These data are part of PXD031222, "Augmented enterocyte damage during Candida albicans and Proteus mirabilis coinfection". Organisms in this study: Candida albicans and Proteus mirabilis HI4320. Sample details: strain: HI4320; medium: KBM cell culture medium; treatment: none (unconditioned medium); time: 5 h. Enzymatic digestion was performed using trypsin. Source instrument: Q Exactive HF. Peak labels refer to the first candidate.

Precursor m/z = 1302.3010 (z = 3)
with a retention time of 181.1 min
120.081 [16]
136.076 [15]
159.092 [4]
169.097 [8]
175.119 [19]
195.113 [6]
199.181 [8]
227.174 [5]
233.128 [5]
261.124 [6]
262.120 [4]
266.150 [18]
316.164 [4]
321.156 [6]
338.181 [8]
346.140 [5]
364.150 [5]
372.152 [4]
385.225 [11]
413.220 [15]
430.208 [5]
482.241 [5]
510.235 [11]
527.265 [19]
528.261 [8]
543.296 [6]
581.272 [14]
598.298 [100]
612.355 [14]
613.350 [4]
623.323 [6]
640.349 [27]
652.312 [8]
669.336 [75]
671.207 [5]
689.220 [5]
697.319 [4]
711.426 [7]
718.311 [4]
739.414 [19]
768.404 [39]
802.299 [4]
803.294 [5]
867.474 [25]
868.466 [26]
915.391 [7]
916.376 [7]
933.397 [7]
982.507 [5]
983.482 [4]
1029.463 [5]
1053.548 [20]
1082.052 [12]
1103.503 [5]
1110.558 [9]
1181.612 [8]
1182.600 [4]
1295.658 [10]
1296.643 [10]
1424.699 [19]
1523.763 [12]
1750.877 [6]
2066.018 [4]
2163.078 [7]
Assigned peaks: 120.08 [imm(F)]; 136.08 [imm(Y)]; 159.09 [imm(W)]; 169.10 [int. PA]; 175.12 [y(1)]; 195.11 [int. PP]; 199.18 [a(2)]; 227.17 [b(2)]; 233.13 [int. PY-28]; 261.12 [int. PY]; 262.12 [int. FN]; 266.15 [int. PPA]; 316.16 [int. PAF]; 321.16 [y(2)-17]; 338.18 [y(2)]; 346.14 [int. FTD-18]; 364.15 [int. FTD]; 372.15 [int. ENQ]; 385.23 [int. WVV]; 413.22 [int. PPAF]; 430.21 [int. PAFN]; 527.27 [int. PPAFN]; 543.30 [int. PAFNL]; 581.27 [y(4)-17]; 598.30 [y(4)]; 640.35 [int. PPAFNL]; 652.31 [y(5)-17]; 669.34 [y(5)]; 718.31 [b(6)]; 768.40 [y(6)]; 867.47 [y(7)]; 915.39 [b(8)-18]; 916.38 [b(8)-17]; 933.40 [b(8)]; 1029.46 [b(9)-17]; 1053.55 [y(8)]; 1082.05 [y(18)^2]; 1103.50 [b(10)]; 1181.61 [y(9)]; 1295.66 [y(10)]; 1296.64 [p-17^3]; 1424.70 [y(11)]; 1523.76 [y(12)]; 1750.88 [y(14)]; 2163.08 [y(18)]
Putative peptide: LIEC[+57.0215]SDNTLGYFTDIPPAFNLVENQWVVAPYYR
Certainty: 99%
Molecular formula: C181H262N42O53S
Calculated mass: 3903.8818 Da
Matched intensity: 81%
Cleavages seen: 17 of 32
Taxon: Proteus mirabilis
Observed mass: 3903.881 Da
Order taken from the database: E3-D6, N7-T8, L9-G10, Y11-I15, P16-F19, N20-L21, P30-Y31